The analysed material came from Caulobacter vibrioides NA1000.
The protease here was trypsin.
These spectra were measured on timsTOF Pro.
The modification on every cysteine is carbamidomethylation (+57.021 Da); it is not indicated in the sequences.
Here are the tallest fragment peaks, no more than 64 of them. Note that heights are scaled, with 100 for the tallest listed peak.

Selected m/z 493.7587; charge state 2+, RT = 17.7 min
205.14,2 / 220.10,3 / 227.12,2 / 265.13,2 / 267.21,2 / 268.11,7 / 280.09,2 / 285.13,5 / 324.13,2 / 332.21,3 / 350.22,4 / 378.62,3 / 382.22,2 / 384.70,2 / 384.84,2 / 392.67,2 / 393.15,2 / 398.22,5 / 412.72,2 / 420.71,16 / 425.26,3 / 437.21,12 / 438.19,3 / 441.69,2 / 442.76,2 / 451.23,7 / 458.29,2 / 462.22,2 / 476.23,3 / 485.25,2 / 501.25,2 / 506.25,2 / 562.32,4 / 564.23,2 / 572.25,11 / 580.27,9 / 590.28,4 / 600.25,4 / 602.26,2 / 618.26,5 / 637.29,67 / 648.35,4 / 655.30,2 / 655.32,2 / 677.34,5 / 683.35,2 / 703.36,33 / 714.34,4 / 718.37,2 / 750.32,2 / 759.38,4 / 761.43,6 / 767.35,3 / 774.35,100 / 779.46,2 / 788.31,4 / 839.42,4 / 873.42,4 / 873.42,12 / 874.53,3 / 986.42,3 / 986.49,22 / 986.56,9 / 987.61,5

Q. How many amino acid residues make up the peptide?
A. Peptide length = 8 residues.

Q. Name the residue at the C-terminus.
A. Arginine [R].

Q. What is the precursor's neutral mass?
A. By the relation M = (m/z − 1.00728) × 2, M is 985.503 Da.

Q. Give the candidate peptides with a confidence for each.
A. LVHGEFER (99%)

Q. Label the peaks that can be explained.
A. [(332.21, "b3-H2O"), (350.22, "b3"), (437.21, "y7++"), (451.23, "y3"), (485.25, "precursor-NH3++"), (580.27, "y4"), (637.29, "y5"), (683.35, "b6"), (774.35, "y6"), (873.42, "y7")]

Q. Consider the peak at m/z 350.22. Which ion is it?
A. m/z 350.22 is b3: the first 3 residues (LVH), charge 1+.